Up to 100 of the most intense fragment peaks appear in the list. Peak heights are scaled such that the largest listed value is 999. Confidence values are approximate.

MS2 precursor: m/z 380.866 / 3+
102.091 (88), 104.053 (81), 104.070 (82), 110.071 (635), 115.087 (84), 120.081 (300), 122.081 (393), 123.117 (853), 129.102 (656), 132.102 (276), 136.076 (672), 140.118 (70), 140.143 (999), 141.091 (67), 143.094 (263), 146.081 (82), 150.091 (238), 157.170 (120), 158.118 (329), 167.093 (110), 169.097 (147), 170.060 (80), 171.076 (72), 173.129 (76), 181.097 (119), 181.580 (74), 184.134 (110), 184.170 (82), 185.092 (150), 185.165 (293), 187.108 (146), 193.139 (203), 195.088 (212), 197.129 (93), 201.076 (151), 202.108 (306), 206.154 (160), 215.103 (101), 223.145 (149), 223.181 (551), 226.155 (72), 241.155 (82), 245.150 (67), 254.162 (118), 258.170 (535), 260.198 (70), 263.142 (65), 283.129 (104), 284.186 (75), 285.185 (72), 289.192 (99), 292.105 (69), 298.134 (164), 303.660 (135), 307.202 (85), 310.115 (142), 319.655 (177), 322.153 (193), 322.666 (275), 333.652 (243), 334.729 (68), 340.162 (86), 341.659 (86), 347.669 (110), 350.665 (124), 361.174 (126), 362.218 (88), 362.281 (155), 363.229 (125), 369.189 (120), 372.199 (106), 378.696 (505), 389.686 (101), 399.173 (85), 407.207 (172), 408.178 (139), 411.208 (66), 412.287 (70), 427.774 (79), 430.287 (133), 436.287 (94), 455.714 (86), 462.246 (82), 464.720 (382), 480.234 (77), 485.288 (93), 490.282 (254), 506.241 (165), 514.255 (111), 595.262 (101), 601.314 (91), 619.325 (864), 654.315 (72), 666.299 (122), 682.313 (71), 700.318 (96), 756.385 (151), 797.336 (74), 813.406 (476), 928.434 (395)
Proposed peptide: IVDGHERAML
Estimated confidence: 99%
Elemental formula: C48H81N15O15S | Explained intensity: 27% | Bonds covered: 8 of 9 | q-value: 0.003 | Protein: Histone acetyltransferase KAT5 (KAT5, Q92993) | Protein's organism: Homo sapiens
Peaks accounted for:
104.053	imm(M)
110.071	imm(H)
132.102	y1
185.165	a2
263.142	y2
310.115	internal DGH
378.696	y6 2+
407.207	y7 2+
455.714	y8-H2O 2+
464.720	y8 2+
480.234	internal GHER
490.282	y4
514.255	y9 2+
601.314	y5-H2O
619.325	y5
756.385	y6
813.406	y7
928.434	y8

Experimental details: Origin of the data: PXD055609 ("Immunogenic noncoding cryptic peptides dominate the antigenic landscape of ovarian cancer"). The sample was prepared from Homo sapiens. The sample: clinical group: metastatic ovarian cancer; extract: HLA class I immunopeptidome. The analysis was done without digesting the sample with a protease. Recorded with HCD fragmentation (instrument: Orbitrap Eclipse).